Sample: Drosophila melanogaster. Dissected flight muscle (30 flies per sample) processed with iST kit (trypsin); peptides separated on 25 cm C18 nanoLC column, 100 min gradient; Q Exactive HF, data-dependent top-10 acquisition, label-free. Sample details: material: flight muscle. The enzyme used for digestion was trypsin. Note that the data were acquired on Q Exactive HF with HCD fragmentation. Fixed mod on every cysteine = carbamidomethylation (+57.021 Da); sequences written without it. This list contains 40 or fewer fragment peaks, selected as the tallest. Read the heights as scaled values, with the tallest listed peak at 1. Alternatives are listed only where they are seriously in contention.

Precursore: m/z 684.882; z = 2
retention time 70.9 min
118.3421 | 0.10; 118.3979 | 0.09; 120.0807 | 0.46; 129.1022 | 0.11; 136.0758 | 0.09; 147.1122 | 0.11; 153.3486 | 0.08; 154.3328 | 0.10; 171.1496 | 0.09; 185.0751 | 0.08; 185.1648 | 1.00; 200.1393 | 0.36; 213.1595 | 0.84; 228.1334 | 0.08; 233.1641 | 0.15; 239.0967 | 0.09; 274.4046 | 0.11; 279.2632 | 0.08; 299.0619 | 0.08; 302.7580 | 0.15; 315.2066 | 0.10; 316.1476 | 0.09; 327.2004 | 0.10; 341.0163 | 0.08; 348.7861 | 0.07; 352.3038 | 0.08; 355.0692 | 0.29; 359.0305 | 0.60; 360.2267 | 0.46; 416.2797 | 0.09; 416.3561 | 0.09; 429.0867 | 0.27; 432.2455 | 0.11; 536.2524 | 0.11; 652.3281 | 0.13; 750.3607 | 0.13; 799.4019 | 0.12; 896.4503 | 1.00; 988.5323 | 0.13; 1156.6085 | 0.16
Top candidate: IVFLPFGYAVDK
Confidence: firm
PTMs: none
Formula: C69H101N13O16
Matched intensity: 56%
Source protein: Angiotensin-converting enzyme-related protein (Acer, Q9VLJ6)
Protein positions: 447-458
Measured neutral mass: 1367.749 Da
Residues the ladder does not order: I1-V2, G7-Y8, A9-D11
Annotated peaks:
147.1122 → y1
432.2455 → y4
652.3281 → y6
799.4019 → y7
896.4503 → y8
1156.6085 → y10
213.1595 → b2
360.2267 → b3
129.1022 → y1-18
185.1648 → a2
536.2524 → int. PFGYA
120.0807 → Imm-F
136.0758 → Imm-Y